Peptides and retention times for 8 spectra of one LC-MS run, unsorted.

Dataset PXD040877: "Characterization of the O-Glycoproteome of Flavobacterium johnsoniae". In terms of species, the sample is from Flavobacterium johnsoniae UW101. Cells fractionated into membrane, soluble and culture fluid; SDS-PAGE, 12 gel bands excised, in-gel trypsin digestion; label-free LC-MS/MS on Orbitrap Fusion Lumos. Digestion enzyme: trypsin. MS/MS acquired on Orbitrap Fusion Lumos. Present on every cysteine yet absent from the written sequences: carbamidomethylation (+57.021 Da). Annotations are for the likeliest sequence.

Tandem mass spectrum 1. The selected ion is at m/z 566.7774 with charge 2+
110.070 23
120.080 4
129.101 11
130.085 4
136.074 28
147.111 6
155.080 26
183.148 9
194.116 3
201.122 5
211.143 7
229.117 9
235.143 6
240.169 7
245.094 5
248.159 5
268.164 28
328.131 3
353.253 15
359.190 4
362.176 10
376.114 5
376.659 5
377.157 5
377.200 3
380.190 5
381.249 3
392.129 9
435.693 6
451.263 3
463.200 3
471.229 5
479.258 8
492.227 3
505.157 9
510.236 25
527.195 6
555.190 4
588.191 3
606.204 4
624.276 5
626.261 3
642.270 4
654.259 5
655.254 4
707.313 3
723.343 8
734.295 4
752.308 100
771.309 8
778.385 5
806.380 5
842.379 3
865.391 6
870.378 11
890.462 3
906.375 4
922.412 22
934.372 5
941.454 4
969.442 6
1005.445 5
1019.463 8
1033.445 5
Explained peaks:
m/z 147.111: y1 +K
m/z 248.159: y2 +T
m/z 377.200: y3 +E
m/z 492.227: y4 +D
m/z 655.254: y5 +M[+31.9898]
m/z 328.131: y5(2+)
m/z 752.308: y6 +P
m/z 376.659: y6(2+)
m/z 865.391: y7 +I
m/z 922.412: y8 +G
m/z 1019.463: y9 +P
m/z 510.236: y9(2+)
m/z 211.143: b2 +LP
m/z 268.164: b3 +G
m/z 381.249: b4 +I
m/z 129.101: y1-H2O
m/z 130.085: y1-NH3
m/z 359.190: y3-H2O
m/z 734.295: y6-H2O
m/z 183.148: a2
m/z 240.169: a3
m/z 353.253: a4
m/z 155.080: int(PG)
m/z 376.114: int(PM[+31.9898]D)
m/z 505.157: int(PM[+31.9898]DE)
m/z 606.204: int(PM[+31.9898]DET)
ID: LPGIPM[+31.9898]DETK
Certainty: good, 90%
Other candidates: none close
tR = 28.9 min

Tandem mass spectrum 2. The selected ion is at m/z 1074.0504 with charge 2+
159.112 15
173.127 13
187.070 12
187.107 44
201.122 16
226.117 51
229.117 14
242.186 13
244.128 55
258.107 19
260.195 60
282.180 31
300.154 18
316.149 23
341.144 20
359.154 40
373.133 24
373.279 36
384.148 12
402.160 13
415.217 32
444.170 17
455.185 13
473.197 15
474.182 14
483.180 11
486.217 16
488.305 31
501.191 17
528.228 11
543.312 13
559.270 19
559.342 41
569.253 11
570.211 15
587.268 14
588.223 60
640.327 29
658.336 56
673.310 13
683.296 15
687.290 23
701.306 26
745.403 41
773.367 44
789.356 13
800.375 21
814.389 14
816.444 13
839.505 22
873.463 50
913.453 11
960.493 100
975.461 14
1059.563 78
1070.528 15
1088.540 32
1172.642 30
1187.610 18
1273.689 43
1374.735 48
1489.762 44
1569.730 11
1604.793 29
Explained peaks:
m/z 260.195: y2 +IK
m/z 373.279: y3 +I
m/z 488.305: y4 +D
m/z 559.342: y5 +A
m/z 745.403: y7 +GE
m/z 816.444: y8 +A
m/z 873.463: y9 +G
m/z 960.493: y10 +S
m/z 1059.563: y11 +V
m/z 1172.642: y12 +I
m/z 1273.689: y13 +T
m/z 1374.735: y14 +T
m/z 1489.762: y15 +N[+0.9840]
m/z 1604.793: y16 +D
m/z 187.107: b2 +VS
m/z 415.217: b4 +ID
m/z 543.312: b5 +K
m/z 658.336: b6 +D
m/z 773.367: b7 +N[+0.9840]
m/z 975.461: b9 +TT
m/z 1088.540: b10 +I
m/z 1187.610: b11 +V
m/z 242.186: y2-H2O
m/z 282.180: b3-H2O
m/z 640.327: b6-H2O
m/z 1070.528: b10-H2O
m/z 159.112: a2
m/z 173.127: int(SI-CO)
m/z 187.070: int(GE)
m/z 201.122: int(SI)
m/z 229.117: int(ID)
m/z 244.128: int(DK)
m/z 258.107: int(AGE)
m/z 300.154: int(ADI)
m/z 316.149: int(SID)
m/z 359.154: int(DKD)
m/z 373.133: int(GEAD)
m/z 474.182: int(DKDN[+0.9840])
ID: VSIDKDN[+0.9840]TTIVSGAGEADIIK
Certainty: firm, 99%
Other candidates: none close
tR = 33.9 min

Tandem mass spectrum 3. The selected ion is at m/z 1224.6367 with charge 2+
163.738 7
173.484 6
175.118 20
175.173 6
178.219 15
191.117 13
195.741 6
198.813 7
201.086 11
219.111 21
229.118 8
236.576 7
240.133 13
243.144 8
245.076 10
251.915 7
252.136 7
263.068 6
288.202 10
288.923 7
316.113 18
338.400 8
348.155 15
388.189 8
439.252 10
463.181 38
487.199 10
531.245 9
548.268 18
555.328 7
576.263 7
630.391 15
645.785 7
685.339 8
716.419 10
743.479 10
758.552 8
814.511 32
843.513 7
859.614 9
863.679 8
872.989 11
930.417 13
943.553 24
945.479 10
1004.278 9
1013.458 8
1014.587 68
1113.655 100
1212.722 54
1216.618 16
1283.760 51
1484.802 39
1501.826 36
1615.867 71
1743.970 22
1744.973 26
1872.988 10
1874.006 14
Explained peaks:
m/z 175.118: y1 +R
m/z 288.202: y2 +L
m/z 630.391: y5 +QTI
m/z 743.479: y6 +I
m/z 814.511: y7 +A
m/z 943.553: y8 +E
m/z 1014.587: y9 +A
m/z 1113.655: y10 +V
m/z 1212.722: y11 +V
m/z 1283.760: y12 +A
m/z 1501.826: y13 +W[+31.9898]
m/z 1615.867: y14 +N
m/z 1743.970: y15 +K
m/z 1872.988: y16 +E
m/z 219.111: b2 +FA
m/z 348.155: b3 +E
m/z 463.181: b4 +D
m/z 576.263: b5 +L
m/z 1484.802: y13-NH3
m/z 930.417: b8-NH3
m/z 191.117: a2
m/z 548.268: a5
m/z 201.086: int(AE)
m/z 229.118: int(DL)
m/z 243.144: int(KN)
m/z 245.076: int(ED)
m/z 316.113: int(AED)
m/z 487.199: int(EDLE)
m/z 1744.973: y15 13C
m/z 1874.006: y16 13C
ID: FAEDLEKNW[+31.9898]AVVAEAIQTILR
Certainty: good, 90%
Other candidates: none close
tR = 53.8 min

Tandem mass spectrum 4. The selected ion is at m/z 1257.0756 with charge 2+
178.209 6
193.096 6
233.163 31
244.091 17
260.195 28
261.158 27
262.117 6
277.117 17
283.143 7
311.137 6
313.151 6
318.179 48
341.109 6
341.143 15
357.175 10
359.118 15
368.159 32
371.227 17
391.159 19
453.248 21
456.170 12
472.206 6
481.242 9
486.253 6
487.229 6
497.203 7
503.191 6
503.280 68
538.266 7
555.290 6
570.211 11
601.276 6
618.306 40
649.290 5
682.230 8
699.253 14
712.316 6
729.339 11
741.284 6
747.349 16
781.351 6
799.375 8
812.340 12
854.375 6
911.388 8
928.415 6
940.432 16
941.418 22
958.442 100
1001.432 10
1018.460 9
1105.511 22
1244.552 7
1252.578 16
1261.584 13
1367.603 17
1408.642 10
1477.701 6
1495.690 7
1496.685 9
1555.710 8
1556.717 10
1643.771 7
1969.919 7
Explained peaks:
m/z 260.195: y2 +LK
m/z 503.280: y4 +NE
m/z 618.306: y5 +N[+0.9840]
m/z 747.349: y6 +E
m/z 958.442: y8 +PN
m/z 1105.511: y9 +F
m/z 1252.578: y10 +F
m/z 1367.603: y11 +D
m/z 1495.690: y12 +K
m/z 261.158: b2 +LF
m/z 318.179: b3 +G
m/z 481.242: b4 +Y
m/z 1018.460: b8
m/z 1261.584: b10 +KD
m/z 1408.642: b11 +F
m/z 1555.710: b12 +F
m/z 371.227: y3-H2O
m/z 486.253: y4-NH3
m/z 601.276: y5-NH3
m/z 729.339: y6-H2O
m/z 940.432: y8-H2O
m/z 941.418: y8-NH3
m/z 854.375: b7-NH3
m/z 1001.432: b8-NH3
m/z 1244.552: b10-NH3
m/z 233.163: a2
m/z 453.248: a4
m/z 244.091: int(EN)
m/z 262.117: int(NF)
m/z 277.117: int(FE)
m/z 283.143: int(YF-CO)
m/z 311.137: int(YF)
m/z 341.109: int(NEN[+0.9840]-H2O)
m/z 341.143: int(PNE)
m/z 357.175: int(NEL)
m/z 359.118: int(NEN[+0.9840])
m/z 368.159: int(FGY)
m/z 391.159: int(FEN)
m/z 456.170: int(PNEN[+0.9840])
m/z 497.203: int(GYFE)
m/z 538.266: int(FKDF)
m/z 570.211: int(PNEN[+0.9840]N)
m/z 699.253: int(PNEN[+0.9840]NE)
m/z 1496.685: y12 13C
m/z 1556.717: b12 13C
ID: LFGYFENFKDFFPNEN[+0.9840]NELK
Certainty: firm, 98%
Other candidates: none close
tR = 45.2 min

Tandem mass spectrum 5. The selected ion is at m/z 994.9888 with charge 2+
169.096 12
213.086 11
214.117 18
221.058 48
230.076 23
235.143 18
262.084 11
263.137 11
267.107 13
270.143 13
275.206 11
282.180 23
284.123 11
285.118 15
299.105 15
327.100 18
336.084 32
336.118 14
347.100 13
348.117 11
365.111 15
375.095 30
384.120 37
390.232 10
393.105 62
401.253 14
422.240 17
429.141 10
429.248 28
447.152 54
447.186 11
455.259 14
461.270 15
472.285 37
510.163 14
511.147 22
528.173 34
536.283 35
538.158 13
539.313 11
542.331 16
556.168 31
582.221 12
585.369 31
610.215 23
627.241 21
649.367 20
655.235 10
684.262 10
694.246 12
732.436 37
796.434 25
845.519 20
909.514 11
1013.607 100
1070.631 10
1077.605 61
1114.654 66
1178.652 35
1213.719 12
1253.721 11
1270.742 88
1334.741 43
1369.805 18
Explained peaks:
m/z 275.206: y2 +KK
m/z 422.240: y3 +M[+15.9949]
m/z 536.283: y4 +N
m/z 649.367: y5 +I
m/z 796.434: y6 +F
m/z 909.514: y7 +L
m/z 1077.605: y9 +PA
m/z 1178.652: y10 +T
m/z 1334.741: y12 +GV
m/z 230.076: b3 +GDG
m/z 393.105: b4 +M[+31.9898]
m/z 556.168: b5 +Y
m/z 655.235: b6 +V
m/z 472.285: y4-CH4SO
m/z 585.369: y5-CH4SO
m/z 732.436: y6-CH4SO
m/z 845.519: y7-CH4SO
m/z 1013.607: y9-CH4SO
m/z 1114.654: y10-CH4SO
m/z 1213.719: y11-CH4SO
m/z 1270.742: y12-CH4SO
m/z 1369.805: y13-CH4SO
m/z 375.095: b4-H2O
m/z 538.158: b5-H2O
m/z 694.246: b7-H2O
m/z 365.111: a4
m/z 528.173: a5
m/z 627.241: a6
m/z 270.143: int(TPA)
m/z 282.180: int(PAL)
m/z 336.084: int(DGM[+31.9898])
m/z 384.120: int(GM[+31.9898]Y)
m/z 429.248: int(PALF)
m/z 542.331: int(PALFI)
ID: GDGM[+31.9898]YVGVTPALFINM[+15.9949]KK
Certainty: good, 90%
Other candidates: none close
tR = 35.1 min

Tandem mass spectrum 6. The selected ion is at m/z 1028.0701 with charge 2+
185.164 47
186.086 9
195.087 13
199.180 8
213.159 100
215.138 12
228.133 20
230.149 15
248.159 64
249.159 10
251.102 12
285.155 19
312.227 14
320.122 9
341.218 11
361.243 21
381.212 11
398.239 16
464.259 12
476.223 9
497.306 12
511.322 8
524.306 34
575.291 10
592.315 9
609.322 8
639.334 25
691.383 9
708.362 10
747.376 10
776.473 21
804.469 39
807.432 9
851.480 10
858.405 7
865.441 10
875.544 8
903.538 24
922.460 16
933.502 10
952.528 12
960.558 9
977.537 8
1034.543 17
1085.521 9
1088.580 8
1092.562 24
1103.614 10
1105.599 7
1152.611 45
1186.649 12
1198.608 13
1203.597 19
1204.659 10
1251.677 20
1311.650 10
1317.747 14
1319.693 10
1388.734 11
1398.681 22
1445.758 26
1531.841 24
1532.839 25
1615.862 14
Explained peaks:
m/z 248.159: y2 +TK
m/z 361.243: y3 +L
m/z 524.306: y4 +Y
m/z 639.334: y5 +D
m/z 851.480: y7 +LV
m/z 952.528: y8 +T
m/z 1152.611: y10 +GE[+14.0157]
m/z 1251.677: y11 +V
m/z 1388.734: y12 +H
m/z 1445.758: y13 +G
m/z 1615.862: y15 +GI
m/z 213.159: b2 +VL
m/z 312.227: b3 +V
m/z 497.306: b5 +QG
m/z 804.469: b8 +IGH
m/z 903.538: b9 +V
m/z 960.558: b10 +G
m/z 1103.614: b11 +E[+14.0157]
m/z 1204.659: b12 +T
m/z 1317.747: b13 +L
m/z 1531.841: b15 +VD
m/z 230.149: y2-H2O
m/z 1186.649: b12-H2O
m/z 185.164: a2
m/z 776.473: a8
m/z 875.544: a9
m/z 186.086: int(QG)
m/z 195.087: int(GH)
m/z 215.138: int(TL)
m/z 228.133: int(VQ)
m/z 285.155: int(VQG)
m/z 341.218: int(LVQ)
m/z 398.239: int(LVQG)
m/z 1532.839: b15 13C
ID: VLVQGIGHVGE[+14.0157]TLVDYLTK
Certainty: good, 90%
Other candidates: none close
tR = 42.0 min

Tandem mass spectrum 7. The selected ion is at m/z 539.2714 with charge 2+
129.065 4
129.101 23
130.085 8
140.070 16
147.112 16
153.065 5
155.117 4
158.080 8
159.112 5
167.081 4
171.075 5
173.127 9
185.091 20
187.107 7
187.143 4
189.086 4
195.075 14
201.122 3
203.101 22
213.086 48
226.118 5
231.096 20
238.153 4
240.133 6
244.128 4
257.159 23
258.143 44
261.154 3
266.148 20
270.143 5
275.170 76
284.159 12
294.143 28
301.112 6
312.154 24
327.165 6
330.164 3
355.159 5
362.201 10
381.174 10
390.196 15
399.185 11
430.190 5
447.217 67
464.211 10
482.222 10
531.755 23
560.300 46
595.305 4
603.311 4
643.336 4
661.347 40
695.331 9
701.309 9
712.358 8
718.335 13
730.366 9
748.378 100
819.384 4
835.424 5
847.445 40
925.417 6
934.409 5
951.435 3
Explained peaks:
m/z 147.112: y1 +K
m/z 275.170: y2 +Q
m/z 390.196: y3 +N[+0.9840]
m/z 447.217: y4 +G
m/z 560.300: y5 +I
m/z 661.347: y6 +T
m/z 748.378: y7 +S
m/z 847.445: y8 +V
m/z 231.096: b2 +ET
m/z 330.164: b3 +V
m/z 129.101: y1-H2O
m/z 130.085: y1-NH3
m/z 257.159: y2-H2O
m/z 258.143: y2-NH3
m/z 430.190: y4-NH3
m/z 643.336: y6-H2O
m/z 730.366: y7-H2O
m/z 213.086: b2-H2O
m/z 312.154: b3-H2O
m/z 399.185: b4-H2O
m/z 203.101: a2
m/z 159.112: int(VS-CO)
m/z 171.075: int(ST-H2O)
m/z 173.127: int(TV-CO)
m/z 187.107: int(VS)
m/z 189.086: int(ST)
m/z 201.122: int(TV)
m/z 301.112: int(GN[+0.9840]Q)
ID: ETVSTIGN[+0.9840]QK
Certainty: firm, 99%
Other candidates: none close
tR = 21.6 min

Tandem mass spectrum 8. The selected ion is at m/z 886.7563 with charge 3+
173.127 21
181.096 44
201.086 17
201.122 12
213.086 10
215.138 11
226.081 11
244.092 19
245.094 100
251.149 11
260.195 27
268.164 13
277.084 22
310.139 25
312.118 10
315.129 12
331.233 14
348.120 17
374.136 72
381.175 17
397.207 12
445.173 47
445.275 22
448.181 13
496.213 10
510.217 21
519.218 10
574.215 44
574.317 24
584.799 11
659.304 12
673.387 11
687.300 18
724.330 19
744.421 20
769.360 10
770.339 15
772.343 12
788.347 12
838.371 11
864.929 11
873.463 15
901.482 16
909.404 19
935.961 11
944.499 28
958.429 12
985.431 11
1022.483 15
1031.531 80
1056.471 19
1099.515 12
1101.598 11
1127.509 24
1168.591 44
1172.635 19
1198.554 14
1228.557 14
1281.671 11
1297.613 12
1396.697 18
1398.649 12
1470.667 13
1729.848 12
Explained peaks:
m/z 260.195: y2 +IK
m/z 331.233: y3 +A
m/z 445.275: y4 +N
m/z 574.317: y5 +E
m/z 673.387: y6 +V
m/z 744.421: y7 +A
m/z 873.463: y8 +E
m/z 944.499: y9 +A
m/z 1031.531: y10 +S
m/z 1168.591: y11 +H
m/z 584.799: y11(2+)
m/z 1281.671: y12 +L
m/z 1396.697: y13 +D
m/z 864.929: y16(2+) +GFQ
m/z 935.961: y18(2+) +AA
m/z 245.094: b2 +PM[+15.9949]
m/z 374.136: b3 +E
m/z 445.173: b4 +A
m/z 574.215: b5 +E
m/z 687.300: b6 +L
m/z 788.347: b7 +T
m/z 181.096: b2-CH4SO
m/z 310.139: b3-CH4SO
m/z 381.175: b4-CH4SO
m/z 510.217: b5-CH4SO
m/z 770.339: b7-H2O
m/z 659.304: a6
m/z 201.086: int(EA)
m/z 215.138: int(LT)
m/z 244.092: int(QD)
m/z 251.149: int(LH)
m/z 277.084: int(M[+15.9949]E)
m/z 315.129: int(ENA)
m/z 348.120: int(M[+15.9949]EA)
m/z 448.181: int(GFQD)
ID: PM[+15.9949]EAELTAAGFQDLHSAEAVENAIK
Certainty: good, 95%
Other candidates: none close
tR = 37.9 min